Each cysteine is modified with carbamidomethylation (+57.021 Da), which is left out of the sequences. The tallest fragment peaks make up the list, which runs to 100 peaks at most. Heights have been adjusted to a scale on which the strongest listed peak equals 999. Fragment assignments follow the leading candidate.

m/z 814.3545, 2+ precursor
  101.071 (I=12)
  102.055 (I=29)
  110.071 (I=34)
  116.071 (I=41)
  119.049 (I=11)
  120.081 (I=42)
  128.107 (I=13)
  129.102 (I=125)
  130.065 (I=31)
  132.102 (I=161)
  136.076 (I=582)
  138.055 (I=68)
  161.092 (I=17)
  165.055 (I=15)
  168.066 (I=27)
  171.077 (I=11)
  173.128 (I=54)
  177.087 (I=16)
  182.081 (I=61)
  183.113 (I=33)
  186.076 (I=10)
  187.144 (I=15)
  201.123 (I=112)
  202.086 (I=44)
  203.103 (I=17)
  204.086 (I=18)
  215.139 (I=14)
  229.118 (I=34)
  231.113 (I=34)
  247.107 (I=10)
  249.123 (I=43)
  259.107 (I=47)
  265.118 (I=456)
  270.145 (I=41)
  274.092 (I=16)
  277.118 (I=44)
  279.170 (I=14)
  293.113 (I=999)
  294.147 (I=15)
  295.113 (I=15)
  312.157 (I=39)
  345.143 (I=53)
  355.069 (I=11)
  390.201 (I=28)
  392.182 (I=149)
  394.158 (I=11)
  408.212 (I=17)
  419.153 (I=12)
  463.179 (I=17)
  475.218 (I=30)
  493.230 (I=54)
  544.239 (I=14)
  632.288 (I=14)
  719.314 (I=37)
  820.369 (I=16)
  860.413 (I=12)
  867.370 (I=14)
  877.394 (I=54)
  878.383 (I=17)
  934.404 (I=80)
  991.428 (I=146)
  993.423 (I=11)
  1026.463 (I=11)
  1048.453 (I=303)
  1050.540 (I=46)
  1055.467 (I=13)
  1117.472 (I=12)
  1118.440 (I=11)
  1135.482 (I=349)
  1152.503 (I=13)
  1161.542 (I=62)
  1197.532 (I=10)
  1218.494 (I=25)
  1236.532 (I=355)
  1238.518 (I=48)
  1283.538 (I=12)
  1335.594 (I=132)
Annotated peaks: 182.08: y1, 345.14: y2, 632.29: y4, 719.31: y5, 820.37: y6, 877.39: y7, 934.40: y8, 991.43: y9, 1048.45: y10, 1135.48: y11, 1236.53: y12, 1335.59: y13, 293.11: b2, 392.18: b3, 493.23: b4, 1117.47: y11-18, 475.22: b4-18, 265.12: a2, 173.13: internal-VT-28, 183.11: internal-VT-18, 201.12: internal-VT, 229.12: internal-EV, 295.11: internal-MY, 102.06: E immonium, 136.08: Y immonium
First choice: YEVTSGGGGTSRMYY
Assignment confidence: 0.99
Next best: none in contention
Formula: C70H102N18O25S; Calculated monoisotopic mass: 1626.6984 Da; Error: -2.4 ppm; Backbone bonds with an ion: 12 of 14; Protein's organism: Homo sapiens; Residues the ladder does not order: Y1-E2, R12-M13

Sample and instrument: The sample was obtained from Homo sapiens. Sample details: strain: HCT116; material: cells; extract: HLA class I bound peptides (immunoprecipitation); method: Q Exactive. The data were collected using HCD fragmentation.